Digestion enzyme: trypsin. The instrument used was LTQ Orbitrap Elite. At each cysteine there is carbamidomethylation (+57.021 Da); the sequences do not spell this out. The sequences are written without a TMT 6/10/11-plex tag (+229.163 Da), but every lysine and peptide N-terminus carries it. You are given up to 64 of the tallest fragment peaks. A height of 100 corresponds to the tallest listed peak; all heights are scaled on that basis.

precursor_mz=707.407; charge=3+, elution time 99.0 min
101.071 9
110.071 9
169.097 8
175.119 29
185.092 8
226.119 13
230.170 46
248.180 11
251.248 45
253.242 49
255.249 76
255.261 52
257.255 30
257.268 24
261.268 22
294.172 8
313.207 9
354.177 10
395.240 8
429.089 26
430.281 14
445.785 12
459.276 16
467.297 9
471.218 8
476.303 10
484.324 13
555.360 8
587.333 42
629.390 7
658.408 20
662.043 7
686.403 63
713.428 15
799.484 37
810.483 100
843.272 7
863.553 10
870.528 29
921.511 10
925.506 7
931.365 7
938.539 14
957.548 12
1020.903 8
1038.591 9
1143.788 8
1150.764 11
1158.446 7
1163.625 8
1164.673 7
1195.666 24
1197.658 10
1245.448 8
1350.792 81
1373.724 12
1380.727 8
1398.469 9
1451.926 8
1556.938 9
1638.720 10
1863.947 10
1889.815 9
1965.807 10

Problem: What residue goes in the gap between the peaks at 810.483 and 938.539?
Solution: Difference 128.056, in line with glutamine (Q) (residue mass 128.059).

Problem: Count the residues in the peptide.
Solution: 18 residues.

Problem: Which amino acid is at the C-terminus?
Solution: R = arginine.

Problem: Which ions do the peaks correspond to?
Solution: 810.483 (y8) | 686.403 (b4) | 230.170 (intact tag) | 587.333 (b3) | 799.484 (b5) | 870.528 (b6) | 175.119 (y1) | 658.408 (a4) | 459.276 (b2) | 713.428 (y7) | 938.539 (y9) | 484.324 (y4) | 957.548 (b7) | 921.511 (y9-NH3) | 354.177 (internal PQQ) | 101.071 (imm(Q)) | 467.297 (y4-NH3) | 555.360 (y5)

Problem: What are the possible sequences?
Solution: TQQVLASPQQPASAPVLR
Confidence in the match: 99%

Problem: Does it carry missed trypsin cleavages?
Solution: Zero.